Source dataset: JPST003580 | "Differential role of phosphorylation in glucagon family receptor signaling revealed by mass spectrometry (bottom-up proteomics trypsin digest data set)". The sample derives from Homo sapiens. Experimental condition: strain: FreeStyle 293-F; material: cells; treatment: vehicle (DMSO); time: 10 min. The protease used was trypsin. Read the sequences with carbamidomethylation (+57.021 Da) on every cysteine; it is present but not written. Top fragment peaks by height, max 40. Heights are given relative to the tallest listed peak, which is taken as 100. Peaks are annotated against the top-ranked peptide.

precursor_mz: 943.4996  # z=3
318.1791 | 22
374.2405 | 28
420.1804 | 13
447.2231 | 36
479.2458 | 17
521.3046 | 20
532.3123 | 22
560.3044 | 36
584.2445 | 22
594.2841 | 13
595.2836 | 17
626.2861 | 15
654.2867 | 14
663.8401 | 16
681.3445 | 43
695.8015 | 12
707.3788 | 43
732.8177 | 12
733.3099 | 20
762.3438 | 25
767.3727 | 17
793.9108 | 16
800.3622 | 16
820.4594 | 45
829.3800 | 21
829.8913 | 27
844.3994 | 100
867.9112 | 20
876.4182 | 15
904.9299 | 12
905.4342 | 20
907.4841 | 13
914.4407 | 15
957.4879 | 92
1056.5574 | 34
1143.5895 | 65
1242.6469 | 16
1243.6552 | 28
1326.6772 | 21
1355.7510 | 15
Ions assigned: 318.1791 [b3]; 374.2405 [y3]; 447.2231 [b4]; 479.2458 [y7 2+]; 521.3046 [y4]; 532.3123 [a5]; 560.3044 [b5]; 681.3445 [y5]; 707.3788 [b6]; 820.4594 [b7]; 844.3994 [y6]; 907.4841 [b8]; 957.4879 [y7]; 1056.5574 [y8]; 1143.5895 [y9]; 1242.6469 [y10]; 1326.6772 [b12]; 1355.7510 [y11]
Suggested sequence: LGFEIFLSSFQGFLVSVLYCFINK
Match probability: 99%
PTMs: only the fixed ones; Theoretical neutral mass: 2827.4659 Da; Bond coverage: 16 of 23; Measured neutral mass: 2827.477 Da; Residues the ladder does not order: L1-F3, S9-G12, I22-K24